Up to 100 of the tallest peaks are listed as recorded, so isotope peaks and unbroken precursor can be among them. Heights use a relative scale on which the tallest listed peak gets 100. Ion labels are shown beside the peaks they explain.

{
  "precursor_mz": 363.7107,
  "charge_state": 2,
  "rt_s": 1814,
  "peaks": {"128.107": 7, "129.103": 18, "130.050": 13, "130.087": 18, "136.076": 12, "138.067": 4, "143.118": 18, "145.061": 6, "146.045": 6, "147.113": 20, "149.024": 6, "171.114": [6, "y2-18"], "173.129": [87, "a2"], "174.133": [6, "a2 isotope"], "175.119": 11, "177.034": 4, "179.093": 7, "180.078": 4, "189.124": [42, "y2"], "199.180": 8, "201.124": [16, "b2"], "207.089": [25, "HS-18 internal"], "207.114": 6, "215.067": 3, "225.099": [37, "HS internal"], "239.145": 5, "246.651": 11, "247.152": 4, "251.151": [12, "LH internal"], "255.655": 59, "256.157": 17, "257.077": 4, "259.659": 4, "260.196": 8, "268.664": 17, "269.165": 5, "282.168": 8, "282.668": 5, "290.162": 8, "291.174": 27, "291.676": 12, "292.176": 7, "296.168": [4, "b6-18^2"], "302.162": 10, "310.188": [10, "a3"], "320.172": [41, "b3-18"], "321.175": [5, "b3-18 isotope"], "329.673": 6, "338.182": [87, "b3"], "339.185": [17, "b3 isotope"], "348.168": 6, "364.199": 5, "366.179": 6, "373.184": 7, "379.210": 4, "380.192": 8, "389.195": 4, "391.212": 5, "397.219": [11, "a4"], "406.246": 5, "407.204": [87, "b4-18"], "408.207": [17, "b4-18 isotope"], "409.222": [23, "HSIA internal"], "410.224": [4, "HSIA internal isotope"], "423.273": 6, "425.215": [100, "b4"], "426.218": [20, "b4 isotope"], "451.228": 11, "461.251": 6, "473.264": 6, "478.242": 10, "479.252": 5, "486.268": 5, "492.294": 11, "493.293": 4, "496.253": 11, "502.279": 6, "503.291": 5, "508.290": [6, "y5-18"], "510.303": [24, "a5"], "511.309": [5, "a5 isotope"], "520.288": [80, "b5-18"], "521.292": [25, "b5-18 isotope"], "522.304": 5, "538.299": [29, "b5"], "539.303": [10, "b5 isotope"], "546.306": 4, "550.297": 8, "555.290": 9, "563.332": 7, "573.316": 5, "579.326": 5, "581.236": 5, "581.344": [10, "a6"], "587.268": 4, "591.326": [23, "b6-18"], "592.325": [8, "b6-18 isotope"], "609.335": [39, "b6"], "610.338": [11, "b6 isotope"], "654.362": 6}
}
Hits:
1. SLHSIAV 95%
Elemental formula: C32H55N9O10; Cleavages seen: 5 of 6; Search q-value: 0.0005; Protein match: Gap junction alpha-8 protein (GJA8, P48165); Residues: 251-257; Observed mass: 725.407 Da

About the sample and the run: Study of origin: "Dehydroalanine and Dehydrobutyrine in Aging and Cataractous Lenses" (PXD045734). Organism: Homo sapiens. The sample: material: lens fiber cells; extract: urea-insoluble fraction. The peptides come from proteins digested with trypsin. Acquired on Q Exactive with HCD.